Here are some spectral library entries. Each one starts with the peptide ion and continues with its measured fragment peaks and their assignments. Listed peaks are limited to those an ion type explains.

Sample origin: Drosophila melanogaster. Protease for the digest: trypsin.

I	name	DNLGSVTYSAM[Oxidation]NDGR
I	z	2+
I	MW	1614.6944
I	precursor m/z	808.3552
# m/z (Th)  abundance  annotation
202.085  125  a2
212.069  96  b2-H2O
213.054  98  b2-NH3
230.080  999  b2
232.144  259  y2
343.167  148  b3
383.163  145  b4-NH3
400.187  97  b4
461.216  72  y4
469.210  131  b5-H2O
470.199  85  b5-NH3
679.292  137  y6
702.325  244  y7-CH4SO
766.327  381  y7
865.394  302  y8-CH4SO
929.393  379  y8
966.438  695  y9-CH4SO
1030.438  797  y9
1065.510  159  y10-CH4SO
1129.513  247  y10
1152.543  128  y11-CH4SO
1209.563  407  y12-CH4SO
1216.536  152  y11
1273.562  343  y12
Estimated probability: 0.99